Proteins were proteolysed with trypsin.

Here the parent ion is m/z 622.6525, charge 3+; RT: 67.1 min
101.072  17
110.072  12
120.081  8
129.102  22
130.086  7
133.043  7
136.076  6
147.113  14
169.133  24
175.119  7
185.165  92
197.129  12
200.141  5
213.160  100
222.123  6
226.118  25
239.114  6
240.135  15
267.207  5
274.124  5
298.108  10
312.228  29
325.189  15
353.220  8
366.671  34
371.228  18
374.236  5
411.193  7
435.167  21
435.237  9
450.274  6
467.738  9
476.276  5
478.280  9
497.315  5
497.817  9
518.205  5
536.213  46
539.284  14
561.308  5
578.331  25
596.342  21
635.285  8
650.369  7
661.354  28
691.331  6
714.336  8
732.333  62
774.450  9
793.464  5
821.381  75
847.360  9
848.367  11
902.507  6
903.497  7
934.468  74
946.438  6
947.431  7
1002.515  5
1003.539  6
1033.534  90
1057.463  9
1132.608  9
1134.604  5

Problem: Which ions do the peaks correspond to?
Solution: 147.113 is y1+; 298.108 is y2+; 435.167 is y3+; 536.213 is y4+; 635.285 is y5+; 732.333 is y6+; 366.671 is y6++; 847.360 is y7+; 946.438 is y8+; 371.228 is b3+; 596.342 is b5+; 1134.604 is b10+; 129.102 is y1-H2O+; 130.086 is y1-NH3+; 518.205 is y4-H2O+; 1057.463 is y9-NH3+; 691.331 is y12-NH3++; 240.135 is b2-H2O+; 353.220 is b3-H2O+; 450.274 is b4-H2O+; 578.331 is b5-H2O+; 774.450 is b7-H2O+; 902.507 is b8-H2O+; 903.497 is b8-NH3+; 325.189 is int(QPV); 435.237 is int(PVTH); 539.284 is int(PVQVD); 101.072 is Q immonium; 110.072 is H immonium

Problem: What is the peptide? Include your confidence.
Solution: EKLPQPVQVDPVTHC(+47.98)K
Assignment confidence: 90%
Other possibilities: none

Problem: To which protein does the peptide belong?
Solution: Integrin beta-1 (Itgb1, P09055), residues 677 to 692.

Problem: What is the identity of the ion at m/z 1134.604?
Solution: Peak at m/z 1134.604, assigned b10+: the first 10 residues (EKLPQPVQVD), charge 1+.

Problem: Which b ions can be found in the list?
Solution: b3, b5 and b10.